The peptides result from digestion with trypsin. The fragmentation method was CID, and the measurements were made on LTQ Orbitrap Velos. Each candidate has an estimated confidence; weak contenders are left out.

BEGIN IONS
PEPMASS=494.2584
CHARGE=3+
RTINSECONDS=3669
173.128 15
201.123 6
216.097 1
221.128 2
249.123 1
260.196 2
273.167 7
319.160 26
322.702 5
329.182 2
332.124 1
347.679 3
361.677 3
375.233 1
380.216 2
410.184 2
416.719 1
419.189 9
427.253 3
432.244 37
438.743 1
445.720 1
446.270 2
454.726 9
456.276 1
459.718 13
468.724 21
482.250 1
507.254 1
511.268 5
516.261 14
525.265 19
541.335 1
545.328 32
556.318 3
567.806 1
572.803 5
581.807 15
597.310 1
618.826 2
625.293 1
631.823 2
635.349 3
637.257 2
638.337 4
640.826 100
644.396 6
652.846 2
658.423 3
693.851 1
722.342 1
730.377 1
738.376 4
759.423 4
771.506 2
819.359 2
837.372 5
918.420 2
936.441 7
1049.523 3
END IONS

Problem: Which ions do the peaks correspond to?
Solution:
319.160	y3 +GDK
432.244	y4 +I
545.328	y5 +L
273.167	y5 2+
644.396	y6 +V
322.702	y6 2+
759.423	y7 +D
380.216	y7 2+
597.310	y10 2+ +RDY
640.826	y11 2+ +S
201.123	b2 +SI
722.342	b6
361.677	b6 2+
837.372	b7 +D
419.189	b7 2+
936.441	b8 +V
468.724	b8 2+
1049.523	b9 +L
525.265	b9 2+
581.807	b10 2+ +I
631.823	y11-H2O 2+
819.359	b7-H2O
410.184	b7-H2O 2+
459.718	b8-H2O 2+
516.261	b9-H2O 2+
572.803	b10-H2O 2+
173.128	a2

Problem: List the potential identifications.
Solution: SISRDYDVLIGDK, 99%

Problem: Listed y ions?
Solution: y3, y4, y5, y6, y7, y10 and y11.

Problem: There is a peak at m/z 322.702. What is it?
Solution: The peak at m/z 322.702 belongs to y6 2+, i.e. the last 6 residues (VLIGDK), charge 2+.